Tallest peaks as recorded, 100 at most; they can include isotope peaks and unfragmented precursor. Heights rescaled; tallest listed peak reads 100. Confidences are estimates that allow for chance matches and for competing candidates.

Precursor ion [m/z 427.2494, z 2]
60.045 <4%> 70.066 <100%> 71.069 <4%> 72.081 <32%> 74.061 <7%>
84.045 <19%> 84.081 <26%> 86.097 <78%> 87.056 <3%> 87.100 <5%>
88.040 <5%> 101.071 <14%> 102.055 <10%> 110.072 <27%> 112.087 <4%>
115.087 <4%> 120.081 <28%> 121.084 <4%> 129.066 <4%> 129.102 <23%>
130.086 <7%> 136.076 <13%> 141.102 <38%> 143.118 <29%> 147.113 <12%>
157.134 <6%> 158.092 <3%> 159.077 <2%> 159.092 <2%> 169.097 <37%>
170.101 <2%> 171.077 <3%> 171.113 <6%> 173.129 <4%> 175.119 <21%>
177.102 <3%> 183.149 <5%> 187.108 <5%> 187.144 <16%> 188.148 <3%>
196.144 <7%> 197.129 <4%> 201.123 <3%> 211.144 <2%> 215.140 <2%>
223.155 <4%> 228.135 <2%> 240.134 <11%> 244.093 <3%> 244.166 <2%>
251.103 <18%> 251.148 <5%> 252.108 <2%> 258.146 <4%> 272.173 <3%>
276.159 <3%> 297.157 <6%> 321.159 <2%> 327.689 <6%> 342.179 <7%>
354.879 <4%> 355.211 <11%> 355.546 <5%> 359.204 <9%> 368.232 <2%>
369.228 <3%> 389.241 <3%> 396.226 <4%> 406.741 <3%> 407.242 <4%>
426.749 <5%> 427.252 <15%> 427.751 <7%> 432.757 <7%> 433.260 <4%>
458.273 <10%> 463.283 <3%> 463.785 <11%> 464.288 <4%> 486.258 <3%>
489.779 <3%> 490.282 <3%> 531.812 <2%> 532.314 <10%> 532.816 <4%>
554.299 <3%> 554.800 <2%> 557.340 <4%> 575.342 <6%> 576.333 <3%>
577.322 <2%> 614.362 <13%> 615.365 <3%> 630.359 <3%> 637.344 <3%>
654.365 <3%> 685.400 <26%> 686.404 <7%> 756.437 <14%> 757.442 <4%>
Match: PAAGVVPSR
Confidence: near certain, 99%
Modifications: none
Elemental formula: C37H64N12O11
Calculated mass: 852.4818 Da
Explained intensity: 39%
Backbone bonds with an ion: 7 of 8
Termini: one end was not made by the enzyme
Order not shown by the fragments: P7-S8
Peak assignments: 175.12 = y1, 359.20 = y3, 458.27 = y4, 557.34 = y5, 614.36 = y6, 685.40 = y7, 756.44 = y8, 169.10 = b2, 240.13 = b3, 297.16 = b4, 396.23 = b5, 158.09 = y1-NH3, 342.18 = y3-NH3, 141.10 = a2, 368.23 = a5, 228.14 = internal AGV, 60.05 = Imm-S, 70.07 = Imm-P, 72.08 = Imm-V, 112.09 = Imm-R-NH3, 71.07 = Imm-P iso1, 170.10 = b2 iso1, 615.37 = y6 iso1, 686.40 = y7 iso1, 757.44 = y8 iso1

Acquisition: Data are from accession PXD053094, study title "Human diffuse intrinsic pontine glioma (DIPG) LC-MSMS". Biological source: Homo sapiens. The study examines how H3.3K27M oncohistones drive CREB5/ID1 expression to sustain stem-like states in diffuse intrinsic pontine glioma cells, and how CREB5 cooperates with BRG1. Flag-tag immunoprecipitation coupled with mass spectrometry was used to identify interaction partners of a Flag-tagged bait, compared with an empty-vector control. The sample: material: anti-Flag immunoprecipitate from whole-cell lysate; extract: Flag affinity pull-down, SDS-PAGE gel bands. Proteins were digested with trypsin. Acquired on Q Exactive HF with HCD.